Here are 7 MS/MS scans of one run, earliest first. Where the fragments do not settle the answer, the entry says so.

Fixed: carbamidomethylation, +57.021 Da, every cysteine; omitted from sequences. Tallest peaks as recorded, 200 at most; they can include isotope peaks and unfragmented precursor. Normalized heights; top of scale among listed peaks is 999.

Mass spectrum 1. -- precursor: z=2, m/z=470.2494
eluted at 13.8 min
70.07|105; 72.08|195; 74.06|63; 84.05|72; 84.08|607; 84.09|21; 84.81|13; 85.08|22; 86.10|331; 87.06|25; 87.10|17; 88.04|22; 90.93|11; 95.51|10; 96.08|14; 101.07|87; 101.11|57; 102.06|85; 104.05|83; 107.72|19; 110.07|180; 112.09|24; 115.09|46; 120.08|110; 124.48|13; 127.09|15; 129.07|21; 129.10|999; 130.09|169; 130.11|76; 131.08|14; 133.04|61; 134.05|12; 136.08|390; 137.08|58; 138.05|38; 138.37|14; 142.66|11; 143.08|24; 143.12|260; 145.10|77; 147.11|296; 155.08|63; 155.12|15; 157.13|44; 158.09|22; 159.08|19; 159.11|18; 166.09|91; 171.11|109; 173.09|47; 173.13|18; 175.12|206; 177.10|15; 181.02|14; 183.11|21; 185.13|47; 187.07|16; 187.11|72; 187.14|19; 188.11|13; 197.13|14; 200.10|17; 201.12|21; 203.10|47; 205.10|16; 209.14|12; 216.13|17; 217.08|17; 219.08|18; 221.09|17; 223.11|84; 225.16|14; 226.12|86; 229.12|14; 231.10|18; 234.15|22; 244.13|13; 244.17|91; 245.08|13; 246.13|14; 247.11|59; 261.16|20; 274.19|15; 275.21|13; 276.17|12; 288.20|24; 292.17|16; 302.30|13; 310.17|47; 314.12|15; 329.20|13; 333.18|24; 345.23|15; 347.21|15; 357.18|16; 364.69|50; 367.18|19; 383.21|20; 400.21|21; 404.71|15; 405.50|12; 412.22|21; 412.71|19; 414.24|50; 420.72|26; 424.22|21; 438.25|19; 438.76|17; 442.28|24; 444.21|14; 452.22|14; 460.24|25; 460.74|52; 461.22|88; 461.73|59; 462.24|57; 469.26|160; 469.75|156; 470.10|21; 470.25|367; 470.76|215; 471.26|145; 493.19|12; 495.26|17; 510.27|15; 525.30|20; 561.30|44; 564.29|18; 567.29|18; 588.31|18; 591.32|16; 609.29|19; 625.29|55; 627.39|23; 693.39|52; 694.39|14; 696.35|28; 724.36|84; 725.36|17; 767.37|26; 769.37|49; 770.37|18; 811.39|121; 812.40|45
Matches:
1) KSYSEGLR (85%)
Error: +2.2 ppm | Share of listed intensity explained: 31% | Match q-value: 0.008 | Precursor neutral mass: 938.484 Da
Annotation: 84.08 [Imm-K-NH3], 136.08 [Imm-Y], 470.25 [prec²⁺], 86.10 [Imm-L/I], 175.12 [y_1], 811.39 [y_7], 102.06 [Imm-E], 724.36 [y_6], 84.05 [Imm-E-H2O], 461.73 [prec-NH3²⁺], 137.08 [Imm-Y isotope], 462.24 [prec-NH3²⁺ isotope], 101.11 [a_1], 812.40 [y_7 isotope], 561.30 [y_5], 112.09 [Imm-R-NH3], 288.20 [y_2], 158.09 [y_1-NH3], 85.08 [Imm-K-NH3 isotope], 216.13 [b_2], 725.36 [y_6 isotope], 87.10 [Imm-L/I isotope], 345.23 [y_3]

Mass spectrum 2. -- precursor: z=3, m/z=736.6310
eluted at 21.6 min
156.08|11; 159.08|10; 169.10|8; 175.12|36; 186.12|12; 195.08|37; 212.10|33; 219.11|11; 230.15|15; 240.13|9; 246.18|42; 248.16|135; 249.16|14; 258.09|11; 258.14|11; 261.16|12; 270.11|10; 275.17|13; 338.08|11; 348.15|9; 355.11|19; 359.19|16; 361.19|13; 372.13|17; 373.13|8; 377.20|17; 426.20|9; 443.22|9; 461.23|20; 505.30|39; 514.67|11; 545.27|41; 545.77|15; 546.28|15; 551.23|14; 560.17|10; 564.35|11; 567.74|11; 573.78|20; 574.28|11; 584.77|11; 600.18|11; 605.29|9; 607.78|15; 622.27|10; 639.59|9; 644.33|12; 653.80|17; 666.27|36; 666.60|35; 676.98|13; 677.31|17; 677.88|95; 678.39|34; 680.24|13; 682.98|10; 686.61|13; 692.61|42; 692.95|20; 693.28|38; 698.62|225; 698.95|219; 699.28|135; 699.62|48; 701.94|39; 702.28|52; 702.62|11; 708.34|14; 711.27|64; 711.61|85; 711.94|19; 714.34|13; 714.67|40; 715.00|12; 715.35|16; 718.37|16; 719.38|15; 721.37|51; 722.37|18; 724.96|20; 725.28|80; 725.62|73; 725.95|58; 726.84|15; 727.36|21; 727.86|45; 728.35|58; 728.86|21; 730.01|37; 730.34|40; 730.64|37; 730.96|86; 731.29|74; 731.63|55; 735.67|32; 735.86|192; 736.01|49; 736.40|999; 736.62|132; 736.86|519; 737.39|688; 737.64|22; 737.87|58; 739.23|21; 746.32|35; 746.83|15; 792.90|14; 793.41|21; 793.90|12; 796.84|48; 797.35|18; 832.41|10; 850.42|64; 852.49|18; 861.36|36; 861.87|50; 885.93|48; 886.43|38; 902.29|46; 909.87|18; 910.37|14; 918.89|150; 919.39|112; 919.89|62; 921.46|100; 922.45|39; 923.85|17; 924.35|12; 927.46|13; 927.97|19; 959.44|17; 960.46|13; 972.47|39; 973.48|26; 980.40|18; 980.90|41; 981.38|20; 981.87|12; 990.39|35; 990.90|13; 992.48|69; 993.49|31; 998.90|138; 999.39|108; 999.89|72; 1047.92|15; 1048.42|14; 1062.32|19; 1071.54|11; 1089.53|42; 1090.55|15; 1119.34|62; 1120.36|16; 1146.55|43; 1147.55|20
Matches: no reliable match
Precursor neutral mass: 2206.871 Da

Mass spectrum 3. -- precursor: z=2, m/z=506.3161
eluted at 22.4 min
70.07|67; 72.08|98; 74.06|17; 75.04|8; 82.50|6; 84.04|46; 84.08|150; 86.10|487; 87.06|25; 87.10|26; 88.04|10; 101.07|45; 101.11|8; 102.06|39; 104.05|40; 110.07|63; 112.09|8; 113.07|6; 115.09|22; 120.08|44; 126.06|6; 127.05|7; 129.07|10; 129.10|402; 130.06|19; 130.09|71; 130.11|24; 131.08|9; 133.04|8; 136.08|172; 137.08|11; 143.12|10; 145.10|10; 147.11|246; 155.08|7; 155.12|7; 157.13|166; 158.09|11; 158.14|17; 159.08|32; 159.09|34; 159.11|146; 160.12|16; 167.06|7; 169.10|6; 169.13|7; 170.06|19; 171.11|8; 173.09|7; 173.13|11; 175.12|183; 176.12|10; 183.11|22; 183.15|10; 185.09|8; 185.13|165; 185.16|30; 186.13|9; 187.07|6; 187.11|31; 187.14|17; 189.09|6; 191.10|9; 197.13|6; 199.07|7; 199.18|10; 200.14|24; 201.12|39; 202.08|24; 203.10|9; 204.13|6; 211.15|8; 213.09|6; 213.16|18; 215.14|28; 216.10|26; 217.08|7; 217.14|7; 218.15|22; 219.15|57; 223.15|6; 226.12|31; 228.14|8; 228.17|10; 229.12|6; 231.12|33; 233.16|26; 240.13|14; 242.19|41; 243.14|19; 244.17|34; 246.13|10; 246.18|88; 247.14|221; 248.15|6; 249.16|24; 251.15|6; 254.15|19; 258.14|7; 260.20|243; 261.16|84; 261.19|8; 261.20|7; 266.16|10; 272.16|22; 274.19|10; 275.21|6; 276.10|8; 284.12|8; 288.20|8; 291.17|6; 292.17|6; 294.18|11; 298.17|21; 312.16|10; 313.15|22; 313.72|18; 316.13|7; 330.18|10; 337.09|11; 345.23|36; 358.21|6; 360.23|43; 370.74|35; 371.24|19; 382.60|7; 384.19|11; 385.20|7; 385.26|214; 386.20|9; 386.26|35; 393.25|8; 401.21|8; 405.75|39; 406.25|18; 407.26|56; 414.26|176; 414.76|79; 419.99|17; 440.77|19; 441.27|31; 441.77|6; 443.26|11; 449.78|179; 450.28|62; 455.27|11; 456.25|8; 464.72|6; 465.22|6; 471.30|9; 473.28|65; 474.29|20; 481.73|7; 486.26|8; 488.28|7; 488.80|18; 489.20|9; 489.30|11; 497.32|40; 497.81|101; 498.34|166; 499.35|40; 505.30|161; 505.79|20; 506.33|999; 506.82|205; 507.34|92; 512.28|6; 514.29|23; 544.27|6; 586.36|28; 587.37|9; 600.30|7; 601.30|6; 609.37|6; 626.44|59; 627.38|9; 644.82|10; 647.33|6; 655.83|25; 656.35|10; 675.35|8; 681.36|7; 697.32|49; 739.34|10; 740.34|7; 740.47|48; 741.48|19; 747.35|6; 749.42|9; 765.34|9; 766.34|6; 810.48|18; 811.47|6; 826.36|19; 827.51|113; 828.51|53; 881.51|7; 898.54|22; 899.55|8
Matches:
1) IASILEPLR (30%)
Precursor neutral mass: 1010.618 Da
Annotation: 86.10 [Imm-L/I], 385.26 [y_3], 175.12 [y_1], 449.78 [y_8²⁺], 414.26 [y_7²⁺], 157.13 [a_2], 185.13 [b_2], 827.51 [y_7], 497.81 [prec-NH3²⁺], 414.76 [y_7²⁺ isotope], 70.07 [Imm-P], 450.28 [y_8²⁺ isotope], 828.51 [y_7 isotope], 740.47 [y_6], 84.04 [Imm-E-H2O], 102.06 [Imm-E], 405.75 [y_7-NH3²⁺], 386.26 [y_3 isotope], 370.74 [y_6²⁺], 244.17 [a_3], 441.27 [y_8-NH3²⁺], 87.10 [Imm-L/I isotope], 514.29 [y_4], 898.54 [y_8], 272.16 [b_3], 440.77 [y_8-H2O²⁺], 254.15 [b_3-H2O], 741.48 [y_6 isotope], 371.24 [y_6²⁺ isotope], 406.25 [y_7-NH3²⁺ isotope], 810.48 [y_7-NH3], 158.14 [a_2 isotope], 443.26 [SILE internal], 158.09 [y_1-NH3], 176.12 [y_1 isotope], 627.38 [b_6], 288.20 [y_2], 112.09 [Imm-R-NH3], 881.51 [y_8-NH3], 609.37 [b_6-H2O], 441.77 [y_8-NH3²⁺ isotope]

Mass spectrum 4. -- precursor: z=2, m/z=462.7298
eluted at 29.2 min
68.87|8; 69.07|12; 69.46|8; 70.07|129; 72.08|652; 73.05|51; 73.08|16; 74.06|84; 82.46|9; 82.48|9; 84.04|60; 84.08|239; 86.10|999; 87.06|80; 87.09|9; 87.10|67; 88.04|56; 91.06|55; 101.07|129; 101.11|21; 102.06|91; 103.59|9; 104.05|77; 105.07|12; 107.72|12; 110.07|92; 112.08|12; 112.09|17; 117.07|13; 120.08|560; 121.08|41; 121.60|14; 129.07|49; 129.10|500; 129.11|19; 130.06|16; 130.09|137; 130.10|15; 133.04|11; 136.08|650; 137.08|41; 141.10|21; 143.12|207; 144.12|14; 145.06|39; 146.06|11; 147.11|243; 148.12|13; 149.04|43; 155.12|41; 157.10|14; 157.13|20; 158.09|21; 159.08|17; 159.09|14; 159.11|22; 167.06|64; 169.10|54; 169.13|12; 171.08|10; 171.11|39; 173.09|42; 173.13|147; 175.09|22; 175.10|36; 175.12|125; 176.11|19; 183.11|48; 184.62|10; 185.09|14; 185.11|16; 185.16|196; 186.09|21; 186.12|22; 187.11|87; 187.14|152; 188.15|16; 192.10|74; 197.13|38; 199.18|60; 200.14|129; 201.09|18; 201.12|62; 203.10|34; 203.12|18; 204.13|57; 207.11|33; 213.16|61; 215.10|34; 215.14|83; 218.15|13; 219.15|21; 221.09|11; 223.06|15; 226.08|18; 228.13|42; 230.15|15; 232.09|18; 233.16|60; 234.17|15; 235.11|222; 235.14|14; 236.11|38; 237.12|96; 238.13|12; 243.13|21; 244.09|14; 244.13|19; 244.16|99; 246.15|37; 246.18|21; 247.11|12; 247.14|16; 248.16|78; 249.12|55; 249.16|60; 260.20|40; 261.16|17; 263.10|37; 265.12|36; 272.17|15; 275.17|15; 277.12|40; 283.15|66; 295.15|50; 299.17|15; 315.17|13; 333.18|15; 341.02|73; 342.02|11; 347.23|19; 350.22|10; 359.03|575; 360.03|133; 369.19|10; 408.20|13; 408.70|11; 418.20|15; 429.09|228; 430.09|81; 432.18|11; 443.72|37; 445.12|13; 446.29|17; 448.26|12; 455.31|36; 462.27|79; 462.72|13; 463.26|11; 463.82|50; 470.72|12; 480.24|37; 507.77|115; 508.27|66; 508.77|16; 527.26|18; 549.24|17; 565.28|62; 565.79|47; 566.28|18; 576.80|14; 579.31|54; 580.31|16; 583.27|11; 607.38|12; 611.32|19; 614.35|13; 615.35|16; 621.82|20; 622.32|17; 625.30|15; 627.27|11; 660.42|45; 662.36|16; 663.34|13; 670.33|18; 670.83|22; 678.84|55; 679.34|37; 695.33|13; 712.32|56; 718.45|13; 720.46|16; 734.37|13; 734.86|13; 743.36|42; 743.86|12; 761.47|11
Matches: no reliable match
Precursor neutral mass: 923.445 Da

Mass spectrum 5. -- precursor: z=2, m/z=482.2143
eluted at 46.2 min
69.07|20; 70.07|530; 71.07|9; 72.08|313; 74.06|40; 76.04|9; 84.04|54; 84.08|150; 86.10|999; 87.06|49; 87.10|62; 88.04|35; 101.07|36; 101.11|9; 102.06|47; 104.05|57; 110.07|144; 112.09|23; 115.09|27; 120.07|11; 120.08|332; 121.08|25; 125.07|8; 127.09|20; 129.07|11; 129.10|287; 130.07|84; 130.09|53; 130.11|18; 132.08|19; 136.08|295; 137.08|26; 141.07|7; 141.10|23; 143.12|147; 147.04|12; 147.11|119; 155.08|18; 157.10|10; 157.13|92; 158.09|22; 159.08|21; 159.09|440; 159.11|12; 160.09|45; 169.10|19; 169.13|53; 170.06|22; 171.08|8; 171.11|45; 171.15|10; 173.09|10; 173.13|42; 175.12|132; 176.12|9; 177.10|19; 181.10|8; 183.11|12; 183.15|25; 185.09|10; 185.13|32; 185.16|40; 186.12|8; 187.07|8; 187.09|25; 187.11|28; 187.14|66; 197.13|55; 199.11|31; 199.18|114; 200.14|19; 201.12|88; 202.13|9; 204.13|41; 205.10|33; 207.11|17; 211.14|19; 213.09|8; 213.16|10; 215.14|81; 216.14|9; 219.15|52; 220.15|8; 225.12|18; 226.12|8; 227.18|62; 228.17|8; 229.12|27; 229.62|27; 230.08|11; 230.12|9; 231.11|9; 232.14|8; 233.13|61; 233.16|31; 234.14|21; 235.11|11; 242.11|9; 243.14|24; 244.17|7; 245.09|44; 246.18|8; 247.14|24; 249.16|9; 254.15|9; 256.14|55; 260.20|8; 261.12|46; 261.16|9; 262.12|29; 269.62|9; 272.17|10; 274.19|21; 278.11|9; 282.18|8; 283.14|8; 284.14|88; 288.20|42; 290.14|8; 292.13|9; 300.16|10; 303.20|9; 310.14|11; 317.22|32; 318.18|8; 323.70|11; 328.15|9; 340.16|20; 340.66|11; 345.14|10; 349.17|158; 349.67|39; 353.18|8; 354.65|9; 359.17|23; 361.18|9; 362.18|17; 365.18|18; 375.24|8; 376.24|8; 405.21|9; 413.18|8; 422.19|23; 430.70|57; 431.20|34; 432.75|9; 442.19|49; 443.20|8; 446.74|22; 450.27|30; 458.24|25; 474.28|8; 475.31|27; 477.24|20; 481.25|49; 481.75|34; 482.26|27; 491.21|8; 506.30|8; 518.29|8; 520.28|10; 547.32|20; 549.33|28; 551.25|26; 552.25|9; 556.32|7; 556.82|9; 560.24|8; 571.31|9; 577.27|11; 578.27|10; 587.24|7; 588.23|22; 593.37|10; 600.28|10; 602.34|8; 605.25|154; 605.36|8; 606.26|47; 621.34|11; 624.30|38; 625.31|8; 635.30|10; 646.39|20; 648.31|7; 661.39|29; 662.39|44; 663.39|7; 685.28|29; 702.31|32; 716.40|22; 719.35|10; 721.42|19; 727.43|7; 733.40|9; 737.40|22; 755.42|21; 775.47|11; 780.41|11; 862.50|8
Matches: unidentified
Precursor neutral mass: 962.414 Da

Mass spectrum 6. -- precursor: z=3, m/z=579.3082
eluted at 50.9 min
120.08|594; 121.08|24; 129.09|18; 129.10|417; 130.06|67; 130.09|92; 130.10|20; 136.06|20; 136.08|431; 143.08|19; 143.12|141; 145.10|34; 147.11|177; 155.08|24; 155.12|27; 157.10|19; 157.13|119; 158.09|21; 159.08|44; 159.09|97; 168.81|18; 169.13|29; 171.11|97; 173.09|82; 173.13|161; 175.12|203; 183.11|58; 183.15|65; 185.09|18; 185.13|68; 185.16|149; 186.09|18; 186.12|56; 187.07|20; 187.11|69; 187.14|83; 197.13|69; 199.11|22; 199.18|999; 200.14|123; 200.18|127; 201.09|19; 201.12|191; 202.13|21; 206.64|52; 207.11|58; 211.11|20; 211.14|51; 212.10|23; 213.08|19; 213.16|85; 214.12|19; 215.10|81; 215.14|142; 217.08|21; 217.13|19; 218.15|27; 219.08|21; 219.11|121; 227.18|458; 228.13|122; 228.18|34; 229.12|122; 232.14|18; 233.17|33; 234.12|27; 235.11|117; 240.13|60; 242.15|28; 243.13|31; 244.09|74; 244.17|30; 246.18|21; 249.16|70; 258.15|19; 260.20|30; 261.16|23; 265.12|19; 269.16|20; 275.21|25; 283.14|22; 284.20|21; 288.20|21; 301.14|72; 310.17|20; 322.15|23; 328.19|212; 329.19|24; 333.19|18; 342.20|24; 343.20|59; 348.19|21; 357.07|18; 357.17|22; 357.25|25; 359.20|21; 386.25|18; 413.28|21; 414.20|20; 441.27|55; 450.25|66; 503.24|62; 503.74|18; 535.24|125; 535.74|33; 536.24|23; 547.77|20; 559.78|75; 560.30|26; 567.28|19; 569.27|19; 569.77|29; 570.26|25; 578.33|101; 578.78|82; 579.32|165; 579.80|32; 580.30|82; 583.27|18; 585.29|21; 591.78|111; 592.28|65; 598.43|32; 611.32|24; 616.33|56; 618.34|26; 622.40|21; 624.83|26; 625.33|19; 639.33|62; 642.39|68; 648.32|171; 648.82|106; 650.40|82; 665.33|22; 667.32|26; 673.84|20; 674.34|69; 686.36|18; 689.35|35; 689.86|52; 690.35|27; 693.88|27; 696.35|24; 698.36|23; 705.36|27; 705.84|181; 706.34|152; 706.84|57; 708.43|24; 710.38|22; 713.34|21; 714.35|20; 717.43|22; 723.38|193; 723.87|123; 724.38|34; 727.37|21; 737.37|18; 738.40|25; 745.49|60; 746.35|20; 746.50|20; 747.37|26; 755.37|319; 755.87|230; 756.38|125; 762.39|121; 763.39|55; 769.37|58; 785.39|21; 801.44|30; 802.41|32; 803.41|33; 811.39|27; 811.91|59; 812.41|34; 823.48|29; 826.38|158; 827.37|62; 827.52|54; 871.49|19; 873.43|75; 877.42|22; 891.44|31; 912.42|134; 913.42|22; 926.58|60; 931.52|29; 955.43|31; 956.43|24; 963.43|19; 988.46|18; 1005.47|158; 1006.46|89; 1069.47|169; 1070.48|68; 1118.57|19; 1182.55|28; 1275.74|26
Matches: no peptide assigned
Precursor neutral mass: 1734.903 Da

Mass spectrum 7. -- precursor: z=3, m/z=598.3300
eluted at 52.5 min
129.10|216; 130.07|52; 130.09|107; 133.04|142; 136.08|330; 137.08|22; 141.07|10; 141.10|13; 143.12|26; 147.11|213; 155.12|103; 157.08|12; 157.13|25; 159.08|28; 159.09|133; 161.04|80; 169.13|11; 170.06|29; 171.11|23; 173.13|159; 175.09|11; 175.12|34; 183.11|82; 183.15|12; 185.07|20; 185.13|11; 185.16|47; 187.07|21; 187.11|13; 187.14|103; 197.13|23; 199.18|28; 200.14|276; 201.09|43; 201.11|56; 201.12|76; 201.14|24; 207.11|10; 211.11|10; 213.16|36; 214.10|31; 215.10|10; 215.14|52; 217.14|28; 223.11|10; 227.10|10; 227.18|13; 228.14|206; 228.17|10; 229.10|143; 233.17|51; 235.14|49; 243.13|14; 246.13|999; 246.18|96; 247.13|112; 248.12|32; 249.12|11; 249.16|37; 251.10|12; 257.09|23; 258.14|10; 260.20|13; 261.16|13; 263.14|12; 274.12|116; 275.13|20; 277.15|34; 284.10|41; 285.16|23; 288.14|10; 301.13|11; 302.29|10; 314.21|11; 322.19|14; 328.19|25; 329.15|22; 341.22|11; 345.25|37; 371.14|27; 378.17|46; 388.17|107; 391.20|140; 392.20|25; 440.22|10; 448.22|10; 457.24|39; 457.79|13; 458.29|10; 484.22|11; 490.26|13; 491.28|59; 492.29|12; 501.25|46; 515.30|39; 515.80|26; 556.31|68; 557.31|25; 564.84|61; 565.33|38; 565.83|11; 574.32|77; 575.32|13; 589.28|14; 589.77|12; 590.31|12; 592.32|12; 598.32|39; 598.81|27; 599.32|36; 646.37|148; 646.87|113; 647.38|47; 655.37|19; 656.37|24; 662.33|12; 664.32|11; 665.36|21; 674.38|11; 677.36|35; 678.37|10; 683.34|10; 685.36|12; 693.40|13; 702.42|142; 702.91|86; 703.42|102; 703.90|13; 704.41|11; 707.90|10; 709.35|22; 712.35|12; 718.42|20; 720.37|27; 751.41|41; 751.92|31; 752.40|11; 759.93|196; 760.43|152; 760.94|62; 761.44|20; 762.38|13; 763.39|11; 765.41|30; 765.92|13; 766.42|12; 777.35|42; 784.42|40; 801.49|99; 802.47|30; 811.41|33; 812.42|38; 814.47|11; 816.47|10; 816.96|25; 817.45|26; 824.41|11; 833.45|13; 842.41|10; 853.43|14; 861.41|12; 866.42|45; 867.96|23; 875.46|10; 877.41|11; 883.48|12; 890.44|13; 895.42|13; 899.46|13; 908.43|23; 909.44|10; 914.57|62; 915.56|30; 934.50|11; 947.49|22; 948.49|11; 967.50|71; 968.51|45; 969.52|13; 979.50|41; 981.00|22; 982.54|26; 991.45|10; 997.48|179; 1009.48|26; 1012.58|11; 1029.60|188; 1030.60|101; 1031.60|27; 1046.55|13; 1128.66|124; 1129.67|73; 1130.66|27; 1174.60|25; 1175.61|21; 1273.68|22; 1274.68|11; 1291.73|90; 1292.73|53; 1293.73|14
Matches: unknown
Precursor neutral mass: 1791.968 Da

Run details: Protease: trypsin.